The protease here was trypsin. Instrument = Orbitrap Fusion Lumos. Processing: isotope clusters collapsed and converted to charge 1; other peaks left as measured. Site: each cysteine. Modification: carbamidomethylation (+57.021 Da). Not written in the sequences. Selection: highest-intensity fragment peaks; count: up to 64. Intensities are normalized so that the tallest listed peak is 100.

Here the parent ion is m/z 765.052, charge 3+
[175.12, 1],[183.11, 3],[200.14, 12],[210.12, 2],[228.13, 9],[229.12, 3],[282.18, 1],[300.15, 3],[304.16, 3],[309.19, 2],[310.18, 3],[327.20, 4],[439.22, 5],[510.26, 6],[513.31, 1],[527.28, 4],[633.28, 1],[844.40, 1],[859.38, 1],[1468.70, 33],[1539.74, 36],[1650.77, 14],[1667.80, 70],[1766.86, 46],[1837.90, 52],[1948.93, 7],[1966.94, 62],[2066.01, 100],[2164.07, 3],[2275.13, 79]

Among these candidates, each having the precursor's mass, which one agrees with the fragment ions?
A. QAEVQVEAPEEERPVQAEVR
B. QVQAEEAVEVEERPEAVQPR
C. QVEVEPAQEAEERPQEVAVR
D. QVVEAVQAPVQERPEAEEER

Choose D, QVVEAVQAPVQERPEAEEER. Matched b and y ion counts: 1 for A, 3 for B, 5 for C and 14 for D.

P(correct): 99%
Peak labels: y1 (175.12); a2 (200.14); b2-18 (210.12); b2 (228.13); int VE (229.12); int VEA (300.15); y2 (304.16); b3-18 (309.19); b3-17 (310.18); b3 (327.20); b4-17 (439.22); b5-17 (510.26); b5 (527.28); y5 (633.28); y7 (859.38); y12 (1468.70); y13 (1539.74); y14-17 (1650.77); y14 (1667.80); y15 (1766.86); y16 (1837.90); y17-18 (1948.93); y17 (1966.94); y18 (2066.01)